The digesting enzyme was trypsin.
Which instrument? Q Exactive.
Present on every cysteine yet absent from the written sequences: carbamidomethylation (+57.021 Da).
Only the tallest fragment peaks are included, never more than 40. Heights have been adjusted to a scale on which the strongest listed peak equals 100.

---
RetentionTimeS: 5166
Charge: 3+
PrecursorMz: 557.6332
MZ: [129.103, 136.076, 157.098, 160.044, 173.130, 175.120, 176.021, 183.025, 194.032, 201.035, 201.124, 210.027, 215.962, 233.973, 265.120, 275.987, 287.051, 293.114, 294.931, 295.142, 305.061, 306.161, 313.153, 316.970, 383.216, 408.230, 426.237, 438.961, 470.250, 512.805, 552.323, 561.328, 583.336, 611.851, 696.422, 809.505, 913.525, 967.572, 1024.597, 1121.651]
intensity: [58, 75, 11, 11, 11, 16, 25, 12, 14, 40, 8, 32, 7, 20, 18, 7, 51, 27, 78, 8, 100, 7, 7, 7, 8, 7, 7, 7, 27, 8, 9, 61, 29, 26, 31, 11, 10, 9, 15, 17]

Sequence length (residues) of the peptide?
Length: 16 residues.

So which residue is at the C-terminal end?
Arginine, i.e. R.

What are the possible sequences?
GVYETPGGTILLSAHR
ID confidence: confident
Runners-up: none

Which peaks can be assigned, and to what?
129.103  a2
136.076  immonium Y
157.098  b2
173.130  int. LS-CO
175.120  y1
201.124  int. LS
265.120  int. YE-CO
293.114  int. YE
313.153  int. TPGG
383.216  y3
426.237  int. PGGTI
470.250  y4
512.805  y10^2
552.323  y11-H2O^2
561.328  y11^2
583.336  y5
611.851  y12^2
696.422  y6
809.505  y7
967.572  y9
1024.597  y10
1121.651  y11

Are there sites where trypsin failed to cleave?
Missed cleavages: none.

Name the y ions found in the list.
y1, y3, y4, y5, y6, y7, y9, y10, y11 and y12.